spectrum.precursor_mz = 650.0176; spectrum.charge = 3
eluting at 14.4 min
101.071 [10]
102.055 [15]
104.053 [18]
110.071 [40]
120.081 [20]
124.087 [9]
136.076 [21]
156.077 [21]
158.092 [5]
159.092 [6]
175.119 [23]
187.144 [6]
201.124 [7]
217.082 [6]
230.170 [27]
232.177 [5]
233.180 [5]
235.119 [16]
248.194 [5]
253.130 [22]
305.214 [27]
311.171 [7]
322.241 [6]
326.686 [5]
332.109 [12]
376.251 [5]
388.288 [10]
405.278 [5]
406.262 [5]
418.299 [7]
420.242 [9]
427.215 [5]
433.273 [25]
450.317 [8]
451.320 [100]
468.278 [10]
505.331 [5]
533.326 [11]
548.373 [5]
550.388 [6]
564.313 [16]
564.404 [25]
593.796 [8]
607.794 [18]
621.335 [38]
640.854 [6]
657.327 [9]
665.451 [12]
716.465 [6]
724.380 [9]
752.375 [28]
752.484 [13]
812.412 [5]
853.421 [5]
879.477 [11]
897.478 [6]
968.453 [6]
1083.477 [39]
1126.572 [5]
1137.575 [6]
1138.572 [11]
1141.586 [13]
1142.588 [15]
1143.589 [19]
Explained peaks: 451.320 = y1+ +K(+304.21) | 564.404 = y2+ +I | 665.451 = y3+ +T | 752.484 = y4+ +S | 433.273 = b1+ +(+304.21)-Q | 564.313 = b2+ +M | 621.335 = b3+ +G | 752.375 = b4+ +M | 853.421 = b5+ +T | 968.453 = b6+ +D | 1083.477 = b7+ +D | 405.278 = a1+ | 724.380 = a4+ | 332.109 = internal-TDD | 101.071 = imm. Q | 104.053 = imm. M | 305.214 = tag ion
Peptide candidates:
1) (+304.21)-QMGMTDDLSTIK(+304.21), probability 99%
Modified residues: a TMTpro tag on the N-terminus and a TMTpro tag on K12
Theoretical neutral mass: 1947.0302 Da
Intensity explained: 44%
Cleavages seen: 11 of 11
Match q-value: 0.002
Protein's organism: Mus musculus
Neutral mass: 1947.031 Da
Order taken from the database: none

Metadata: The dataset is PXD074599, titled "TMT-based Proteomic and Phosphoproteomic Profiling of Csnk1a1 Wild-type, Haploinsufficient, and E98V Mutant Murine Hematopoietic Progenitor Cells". This one is from Mus musculus. The study profiles the proteome and phosphoproteome of murine hematopoietic progenitor cells carrying different Csnk1a1 genotypes: wild type, heterozygous floxed, Cre-excised haploinsufficient (modelling del(5q) MDS) and the E98V point mutant. All genotypes were multiplexed with TMTpro 16-plex labelling, and the pooled peptides were high-pH fractionated, with phosphopeptides enriched for the phosphoproteome. Experimental condition: material: hematopoietic progenitor cells; extract: total proteome; mixed genotypes: Csnk1a1 wild type, heterozygous floxed, haploinsufficient, E98V mutant; fraction: 28. The proteins had been digested by trypsin. Instrument and fragmentation method: Orbitrap Exploris 480, HCD.